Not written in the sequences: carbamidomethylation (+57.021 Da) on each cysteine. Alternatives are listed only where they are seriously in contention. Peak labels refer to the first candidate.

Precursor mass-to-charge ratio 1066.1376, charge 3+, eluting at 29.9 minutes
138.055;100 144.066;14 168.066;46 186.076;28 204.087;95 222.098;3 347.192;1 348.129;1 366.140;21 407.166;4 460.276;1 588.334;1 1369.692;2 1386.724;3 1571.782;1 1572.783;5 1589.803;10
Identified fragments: ox HexNAc fragment = 138.055; ox HexNAc = 204.087; ox HexNAc-2H2O = 168.066; ox HexNAc-H2O = 186.076; ox HexHexNAc = 366.140; ox HexNAc fragment = 144.066; Y1 = 1589.803; Y0 = 1386.724; y3 = 347.192; y4 = 460.276; y5 = 588.334
Best candidate: QELNNSLQLAEK with an N-glycan of about 1810 Da, composition not settled
ID confidence: highly likely

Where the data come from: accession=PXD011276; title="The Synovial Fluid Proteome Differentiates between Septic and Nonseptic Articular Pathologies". The sample was obtained from Equus caballus. The digesting enzyme was trypsin. Acquisition was done on Q Exactive.